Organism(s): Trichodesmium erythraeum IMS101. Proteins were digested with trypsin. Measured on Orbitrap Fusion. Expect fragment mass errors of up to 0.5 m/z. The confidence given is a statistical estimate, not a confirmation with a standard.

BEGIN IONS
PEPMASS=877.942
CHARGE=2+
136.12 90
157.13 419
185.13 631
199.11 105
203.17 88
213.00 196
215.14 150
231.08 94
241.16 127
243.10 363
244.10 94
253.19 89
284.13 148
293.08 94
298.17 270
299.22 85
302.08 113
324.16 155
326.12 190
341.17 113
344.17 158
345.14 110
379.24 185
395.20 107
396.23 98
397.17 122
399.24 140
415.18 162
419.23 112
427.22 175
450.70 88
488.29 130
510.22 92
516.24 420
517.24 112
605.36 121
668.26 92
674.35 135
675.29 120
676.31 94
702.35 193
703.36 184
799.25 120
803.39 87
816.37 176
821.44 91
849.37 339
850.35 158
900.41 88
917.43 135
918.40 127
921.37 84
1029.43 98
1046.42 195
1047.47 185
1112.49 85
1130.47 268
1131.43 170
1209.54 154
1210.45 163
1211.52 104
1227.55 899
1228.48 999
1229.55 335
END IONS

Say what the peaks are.
ion	m/z
imm(Y)	136.12
a2	157.13
b2	185.13
y2-H2O	293.08
b3	298.17
a4	399.24
b4	427.22
b5-H2O	510.22
y6	849.37
y6 13C	850.35
y9-H2O	1112.49
y9	1130.47
y9 13C	1131.43
y10-H2O	1209.54
y10	1227.55

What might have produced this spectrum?
ALIETPPLAHWNTEY
Assignment confidence: 0.99